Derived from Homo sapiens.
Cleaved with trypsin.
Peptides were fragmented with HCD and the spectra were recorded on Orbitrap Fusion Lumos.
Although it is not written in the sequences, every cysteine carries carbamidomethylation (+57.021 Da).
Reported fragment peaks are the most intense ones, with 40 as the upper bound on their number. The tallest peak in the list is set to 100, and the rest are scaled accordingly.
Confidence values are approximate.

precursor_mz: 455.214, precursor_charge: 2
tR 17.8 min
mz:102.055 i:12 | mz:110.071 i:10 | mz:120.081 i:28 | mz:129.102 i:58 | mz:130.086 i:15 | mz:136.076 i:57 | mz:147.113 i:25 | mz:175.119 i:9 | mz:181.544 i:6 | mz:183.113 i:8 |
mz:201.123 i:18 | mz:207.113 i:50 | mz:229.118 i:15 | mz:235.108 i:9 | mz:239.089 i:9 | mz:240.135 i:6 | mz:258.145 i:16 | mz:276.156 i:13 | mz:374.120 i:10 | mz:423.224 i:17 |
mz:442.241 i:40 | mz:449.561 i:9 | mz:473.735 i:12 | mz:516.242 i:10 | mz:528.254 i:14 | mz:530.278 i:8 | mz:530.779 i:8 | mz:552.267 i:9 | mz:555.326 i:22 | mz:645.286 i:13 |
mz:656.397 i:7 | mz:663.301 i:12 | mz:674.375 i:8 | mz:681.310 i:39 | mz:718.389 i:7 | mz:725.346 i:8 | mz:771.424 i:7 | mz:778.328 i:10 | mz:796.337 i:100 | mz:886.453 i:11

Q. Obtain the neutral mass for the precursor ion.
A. 908.413 Da, obtained as 2 × (m/z − 1.00728).

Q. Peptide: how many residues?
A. Length: 7 residues.

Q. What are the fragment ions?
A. 147.113: y1; 276.156: y2; 423.224: y3; 552.267: y4; 681.310: y5; 796.337: y6; 229.118: b2; 129.102: y1-H2O; 130.086: y1-NH3; 258.145: y2-H2O; 663.301: y5-H2O; 778.328: y6-H2O; 201.123: a2; 374.120: int. DEE; 102.055: imm. E; 120.081: imm. F

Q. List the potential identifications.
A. LDEEFEK, confident

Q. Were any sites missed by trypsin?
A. There are none.

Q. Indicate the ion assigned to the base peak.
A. The peak at m/z 796.337 belongs to y6, i.e. the last 6 residues (DEEFEK), charge 1+.

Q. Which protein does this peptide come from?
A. HMG box transcription factor BBX (BBX, Q8WY36), residues 689 to 695.